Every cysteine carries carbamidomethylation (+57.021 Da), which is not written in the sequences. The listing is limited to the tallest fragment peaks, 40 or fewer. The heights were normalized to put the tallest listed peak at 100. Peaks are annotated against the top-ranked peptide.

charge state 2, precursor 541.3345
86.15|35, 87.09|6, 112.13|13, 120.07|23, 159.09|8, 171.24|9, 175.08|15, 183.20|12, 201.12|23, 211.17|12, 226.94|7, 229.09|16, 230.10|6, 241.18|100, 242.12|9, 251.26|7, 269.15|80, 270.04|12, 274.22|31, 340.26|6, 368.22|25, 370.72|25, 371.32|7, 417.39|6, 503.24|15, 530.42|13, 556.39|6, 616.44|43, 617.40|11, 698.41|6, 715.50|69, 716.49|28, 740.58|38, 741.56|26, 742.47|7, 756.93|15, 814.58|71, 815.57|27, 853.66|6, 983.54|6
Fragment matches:
m/z 175.08: y1 +R
m/z 417.39: y3 +LE
m/z 530.42: y4 +L
m/z 740.58: y6 +PL
m/z 370.72: y6++
m/z 853.66: y7 +L
m/z 229.09: b2 +EV
m/z 211.17: b2-H2O
m/z 201.12: a2
m/z 86.15: Imm-L/I
First choice: EVLPLLLER (98%)
Molecular formula: C50H88N12O14 | Intensity explained: 21% | Bond coverage: 5 of 8 | Measured neutral mass: 1080.654 Da | Residues whose order the peaks leave open: E1-V2, P4-L5, L7-E8

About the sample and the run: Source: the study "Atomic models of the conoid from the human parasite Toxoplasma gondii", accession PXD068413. Sample source (organism): Toxoplasma gondii. The digesting enzyme was trypsin. Acquired on Orbitrap Eclipse. MS2 resolution: low (0.5 m/z tolerance).